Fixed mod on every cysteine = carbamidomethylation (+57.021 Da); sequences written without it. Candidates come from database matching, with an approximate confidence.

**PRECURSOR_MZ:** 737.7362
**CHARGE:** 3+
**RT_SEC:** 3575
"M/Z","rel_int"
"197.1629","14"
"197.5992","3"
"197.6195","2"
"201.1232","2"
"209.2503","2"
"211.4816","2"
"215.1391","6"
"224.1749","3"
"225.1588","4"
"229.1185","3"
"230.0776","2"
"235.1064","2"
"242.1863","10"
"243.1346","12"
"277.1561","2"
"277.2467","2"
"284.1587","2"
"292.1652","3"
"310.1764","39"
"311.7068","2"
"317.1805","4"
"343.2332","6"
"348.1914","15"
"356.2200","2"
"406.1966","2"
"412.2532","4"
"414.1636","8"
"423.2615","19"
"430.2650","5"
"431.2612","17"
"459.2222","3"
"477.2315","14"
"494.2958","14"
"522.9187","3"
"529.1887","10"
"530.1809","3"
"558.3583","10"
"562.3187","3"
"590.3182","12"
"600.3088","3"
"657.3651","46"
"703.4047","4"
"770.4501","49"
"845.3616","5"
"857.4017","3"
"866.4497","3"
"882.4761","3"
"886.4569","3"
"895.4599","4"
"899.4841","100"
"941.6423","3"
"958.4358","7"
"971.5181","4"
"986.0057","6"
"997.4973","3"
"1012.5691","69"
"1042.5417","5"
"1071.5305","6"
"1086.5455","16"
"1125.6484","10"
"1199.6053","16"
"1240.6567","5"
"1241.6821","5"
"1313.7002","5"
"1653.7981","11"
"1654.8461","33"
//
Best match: KLTSKPSNDDLLEIYALYK
Est. probability: 0.99
Formula: C101H163N23O32; Theoretical neutral mass: 2210.1835 Da; Mass error: +1.5 ppm; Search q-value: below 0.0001; Protein match: ACB domain-containing protein (SMACR_01001, A0A8S8ZKQ8); Residues: 14-32
Identified fragments:
ion	m/z
int DL-CO	201.1232
int LT	215.1391
b2-H2O	224.1749
b2-NH3	225.1588
int DL	229.1185
int ND	230.0776
int YA	235.1064
b2	242.1863
int LE	243.1346
int IY	277.1561
y2-H2O	292.1652
y2	310.1764
int TSK	317.1805
b3	343.2332
int IYA	348.1914
int LLE	356.2200
int EIY	406.1966
b4-H2O	412.2532
int PSND	414.1636
y3	423.2615
b4	430.2650
int EIYA	477.2315
y4	494.2958
int PSNDD	529.1887
b5	558.3583
b11++	600.3088
y5	657.3651
y6	770.4501
y7-NH3	882.4761
b16-NH3++	886.4569
y7	899.4841
b9	971.5181
y8	1012.5691
b10	1086.5455
y9	1125.6484
b11	1199.6053

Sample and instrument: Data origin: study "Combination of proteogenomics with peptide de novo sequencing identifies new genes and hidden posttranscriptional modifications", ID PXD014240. Origin (species): Sordaria macrospora. Proteogenomics study refining the genome annotation of the model fungus Sordaria macrospora by combining database searches, six-frame translation and de novo peptide sequencing. Wild-type mycelium was grown in different media (BMM, CM, SWG) and for different times (2 to 7 days) to cover developmental and physiological states, including detection of A-to-I RNA editing events. Conditions of this sample: strain: R19027 (wild type); genotype: wild type; genome: PRJNA391581; material: mycelium; time: 7 days; medium: BMM liquid medium; method: trypsin digestion, pH 8. The proteins had been digested by trypsin.